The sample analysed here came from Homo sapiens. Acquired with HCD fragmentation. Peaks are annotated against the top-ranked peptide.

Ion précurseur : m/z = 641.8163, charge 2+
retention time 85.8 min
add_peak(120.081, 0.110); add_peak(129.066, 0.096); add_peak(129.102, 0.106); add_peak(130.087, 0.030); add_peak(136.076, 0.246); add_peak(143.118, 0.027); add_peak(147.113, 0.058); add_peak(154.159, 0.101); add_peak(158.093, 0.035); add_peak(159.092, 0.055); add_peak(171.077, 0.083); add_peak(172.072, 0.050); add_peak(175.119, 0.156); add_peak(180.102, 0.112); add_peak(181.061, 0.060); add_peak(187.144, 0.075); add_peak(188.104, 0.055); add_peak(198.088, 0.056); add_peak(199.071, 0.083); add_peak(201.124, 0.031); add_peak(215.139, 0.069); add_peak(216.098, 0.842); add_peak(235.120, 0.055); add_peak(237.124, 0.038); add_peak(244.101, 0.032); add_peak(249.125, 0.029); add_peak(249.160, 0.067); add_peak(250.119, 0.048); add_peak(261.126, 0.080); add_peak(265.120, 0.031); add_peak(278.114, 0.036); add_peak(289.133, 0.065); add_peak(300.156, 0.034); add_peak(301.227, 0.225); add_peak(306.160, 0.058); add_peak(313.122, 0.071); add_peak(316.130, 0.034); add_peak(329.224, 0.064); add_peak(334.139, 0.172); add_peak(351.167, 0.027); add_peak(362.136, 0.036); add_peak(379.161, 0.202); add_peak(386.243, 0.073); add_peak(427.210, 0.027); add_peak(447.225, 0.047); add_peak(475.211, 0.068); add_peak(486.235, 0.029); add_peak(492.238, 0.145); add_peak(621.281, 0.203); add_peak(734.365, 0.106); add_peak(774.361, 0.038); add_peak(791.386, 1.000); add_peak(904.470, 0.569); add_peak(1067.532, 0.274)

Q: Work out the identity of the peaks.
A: {"y1+": 175.119, "y2+": 306.160, "y4+": 621.281, "y5+": 734.365, "y7+": 904.470, "y8+": 1067.532, "b2+": 216.098, "b3+": 379.161, "b7+": 791.386, "y1-NH3+": 158.093, "y2-NH3+": 289.133, "b2-H2O+": 198.088, "b2-NH3+": 199.071, "b3-NH3+": 362.136, "b7-NH3+": 774.361, "a2+": 188.104, "a3+": 351.167, "NY-CO internal": 250.119, "NY internal": 278.114, "GIE internal": 300.156, "EW internal": 316.130, "GIEW internal": 486.235, "Imm-Y": 136.076, "Imm-W": 159.092}

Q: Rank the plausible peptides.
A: TNYLGIEWMR, near certain

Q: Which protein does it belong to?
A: Glycine amidinotransferase, mitochondrial (GATM, P50440), residues 273 to 282.

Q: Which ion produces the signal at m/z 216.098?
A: The identity of the m/z 216.098 peak is b2+: the first 2 residues (TN), charge 1+.

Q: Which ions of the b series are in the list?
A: b2, b3 and b7.